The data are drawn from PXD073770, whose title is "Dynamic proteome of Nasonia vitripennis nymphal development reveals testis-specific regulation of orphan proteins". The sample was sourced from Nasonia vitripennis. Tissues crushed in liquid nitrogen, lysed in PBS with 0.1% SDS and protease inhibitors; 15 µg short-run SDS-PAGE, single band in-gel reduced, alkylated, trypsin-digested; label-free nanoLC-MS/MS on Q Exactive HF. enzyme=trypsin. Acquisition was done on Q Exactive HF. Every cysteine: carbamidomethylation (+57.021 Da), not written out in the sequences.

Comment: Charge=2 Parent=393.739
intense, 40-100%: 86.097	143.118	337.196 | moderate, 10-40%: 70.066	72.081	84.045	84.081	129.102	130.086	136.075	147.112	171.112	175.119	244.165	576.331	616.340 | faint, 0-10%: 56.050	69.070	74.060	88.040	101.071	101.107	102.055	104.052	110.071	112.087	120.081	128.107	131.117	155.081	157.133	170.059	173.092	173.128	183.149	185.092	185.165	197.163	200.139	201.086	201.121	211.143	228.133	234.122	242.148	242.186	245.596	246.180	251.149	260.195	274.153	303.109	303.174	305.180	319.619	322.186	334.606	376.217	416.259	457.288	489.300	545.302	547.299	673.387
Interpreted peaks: 147.112 y1 +K, 305.180 y3 +SA, 376.217 y4 +A, 489.300 y5 +I, 576.331 y6 +S, 673.387 y7 +P, 337.196 y7^2, 211.143 b2 +IP, 129.102 y1-18, 130.086 y1-17, 200.139 y2-18, 201.121 y2-17, 183.149 a2, 185.092 int(PS), 70.066 immonium P, 84.081 immonium K-17, 86.097 immonium L/I, 101.107 immonium K
Leading candidate: IPSIASAK
ID confidence: very strong, 99%
Other contenders: none
Modifications: none
Intensity explained: 52%
Bond coverage: 6 of 7
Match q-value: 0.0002
Protein match: Acylamino-acid-releasing enzyme (100677815, A0A7M7GLZ3)
Location: 19-26
Taxon: Nasonia vitripennis
Stretches of unproven order: S6-A7